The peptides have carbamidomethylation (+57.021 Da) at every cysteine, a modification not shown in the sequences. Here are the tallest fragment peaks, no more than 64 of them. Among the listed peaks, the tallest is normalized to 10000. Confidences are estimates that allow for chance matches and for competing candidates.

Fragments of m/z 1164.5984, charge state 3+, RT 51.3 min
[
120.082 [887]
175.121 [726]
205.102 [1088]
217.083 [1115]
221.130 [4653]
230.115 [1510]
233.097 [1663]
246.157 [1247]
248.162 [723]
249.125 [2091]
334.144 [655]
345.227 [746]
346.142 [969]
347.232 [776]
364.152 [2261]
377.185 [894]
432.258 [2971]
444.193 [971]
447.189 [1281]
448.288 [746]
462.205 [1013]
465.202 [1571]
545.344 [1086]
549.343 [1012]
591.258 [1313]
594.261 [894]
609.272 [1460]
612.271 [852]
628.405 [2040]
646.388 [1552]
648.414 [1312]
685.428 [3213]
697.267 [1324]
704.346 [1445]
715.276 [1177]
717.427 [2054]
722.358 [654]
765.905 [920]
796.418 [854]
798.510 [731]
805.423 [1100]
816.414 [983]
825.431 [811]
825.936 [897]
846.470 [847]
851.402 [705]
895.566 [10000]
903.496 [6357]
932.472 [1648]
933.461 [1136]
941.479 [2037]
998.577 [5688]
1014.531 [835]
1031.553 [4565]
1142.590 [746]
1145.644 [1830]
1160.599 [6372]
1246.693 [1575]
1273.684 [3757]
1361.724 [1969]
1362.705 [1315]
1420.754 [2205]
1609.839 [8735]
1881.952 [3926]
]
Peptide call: GGGVINLNAFDPTLPKTM(ox)TQFLEQGEATLSVAR - good
Modified residues: oxidation on M18
Chemical formula: C153H247N41O50S
Calculated monoisotopic mass: 3490.7766 Da
Precursor error: -0.9 ppm
Matched intensity: 33%
Bond coverage: 14 of 32
Neutral mass: 3490.773 Da
Order not fixed by the main ion series: G1-M18, T19-Q20
Identified fragments:
120.082 → immonium F
175.121 → y1
246.157 → y2
334.144 → internal AFD
345.227 → y3
377.185 → internal KTM(ox)
432.258 → y4
545.344 → y5
646.388 → y6
717.427 → y7
765.905 → y14-H2O 2+
825.431 → y15 2+
825.936 → y15 2+ 13C
846.470 → y8
903.496 → y9
1014.531 → y10-NH3
1031.553 → y10
1142.590 → y11-H2O
1160.599 → y11
1273.684 → y12
1420.754 → y13

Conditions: The sample was sourced from Homo sapiens. Fragmentation was done with HCD.